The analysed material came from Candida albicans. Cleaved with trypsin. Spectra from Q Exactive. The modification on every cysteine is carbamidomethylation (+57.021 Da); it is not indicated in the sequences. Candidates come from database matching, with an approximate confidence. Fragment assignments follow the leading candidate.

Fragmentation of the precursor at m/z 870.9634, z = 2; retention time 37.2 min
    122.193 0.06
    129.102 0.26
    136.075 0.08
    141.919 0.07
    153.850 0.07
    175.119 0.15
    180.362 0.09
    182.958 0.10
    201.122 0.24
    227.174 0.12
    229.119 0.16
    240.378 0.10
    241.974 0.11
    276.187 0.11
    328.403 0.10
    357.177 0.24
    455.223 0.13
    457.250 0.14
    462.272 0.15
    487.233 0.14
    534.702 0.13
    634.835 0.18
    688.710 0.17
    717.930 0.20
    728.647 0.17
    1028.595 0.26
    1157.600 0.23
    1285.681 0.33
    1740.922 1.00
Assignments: 175.119 -> y1 +R, 1028.595 -> y9, 1285.681 -> y11 +QE, 229.119 -> b2 +DI, 357.177 -> b3 +Q, 634.835 -> y11-NH3²⁺, 201.122 -> a2, 1740.922 -> precursor
Proposed peptide: DIQVQEANKQELLGR
Probability: 90%
Not ruled out: n/a
Modified residues: none
Elemental formula: C73H125N23O26
Theoretical neutral mass: 1739.9166 Da
Precursor error: -2.5 ppm
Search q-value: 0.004
Protein: Protein transport protein BOS1 (CAALFM_C102510WA, Q5AIB3)
Neutral mass: 1739.912 Da